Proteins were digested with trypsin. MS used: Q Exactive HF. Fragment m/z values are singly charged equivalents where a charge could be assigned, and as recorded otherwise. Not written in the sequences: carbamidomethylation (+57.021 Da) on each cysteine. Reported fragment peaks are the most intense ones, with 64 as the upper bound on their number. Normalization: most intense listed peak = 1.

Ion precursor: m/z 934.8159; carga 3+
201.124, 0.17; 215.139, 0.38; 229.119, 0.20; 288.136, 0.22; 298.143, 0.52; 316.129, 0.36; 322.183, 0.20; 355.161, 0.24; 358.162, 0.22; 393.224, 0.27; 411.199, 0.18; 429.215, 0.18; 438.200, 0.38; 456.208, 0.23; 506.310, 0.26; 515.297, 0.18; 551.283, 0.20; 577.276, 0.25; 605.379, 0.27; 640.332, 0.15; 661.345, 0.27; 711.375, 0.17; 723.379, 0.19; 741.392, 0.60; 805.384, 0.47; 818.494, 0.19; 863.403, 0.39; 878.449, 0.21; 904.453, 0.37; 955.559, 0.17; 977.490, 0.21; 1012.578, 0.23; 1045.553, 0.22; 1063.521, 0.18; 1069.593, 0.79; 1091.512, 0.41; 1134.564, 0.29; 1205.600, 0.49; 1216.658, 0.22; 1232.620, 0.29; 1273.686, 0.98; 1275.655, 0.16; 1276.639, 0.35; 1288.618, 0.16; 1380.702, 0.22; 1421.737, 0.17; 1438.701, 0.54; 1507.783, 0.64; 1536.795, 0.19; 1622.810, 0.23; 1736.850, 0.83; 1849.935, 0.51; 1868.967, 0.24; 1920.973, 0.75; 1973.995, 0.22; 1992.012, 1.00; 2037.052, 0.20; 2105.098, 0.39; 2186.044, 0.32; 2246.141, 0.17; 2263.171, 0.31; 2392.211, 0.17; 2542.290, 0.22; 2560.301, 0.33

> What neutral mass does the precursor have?
With 1.00728 as the proton mass, (m/z − 1.00728) × 3 = 2801.426 Da.

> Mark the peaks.
393.224 = y3, 506.310 = y4, 605.379 = y5, 818.494 = y7, 955.559 = y8, 1012.578 = y9, 1069.593 = y10, 1216.658 = y11, 1273.686 = y12, 1507.783 = y14, 1622.810 = y15, 1736.850 = y16, 1849.935 = y17, 1920.973 = y18, 1992.012 = y19, 2105.098 = y20, 2263.171 = y22, 2392.211 = y23, 2560.301 = y25, 1205.600 = b24 2+, 1973.995 = y19-H2O, 2246.141 = y22-NH3, 2542.290 = y25-H2O, 1232.620 = b25-NH3 2+, 215.139 = a2, 298.143 = int. PAE, 355.161 = int. PAEG, 456.208 = int. PAEGT

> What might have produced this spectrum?
ELPAEGTIAALNDSFGFGGHNVVLAFR
Probability: 99%

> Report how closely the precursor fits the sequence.
Computed m/z 934.8118, giving +4.3 ppm error.

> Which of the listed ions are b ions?
b24.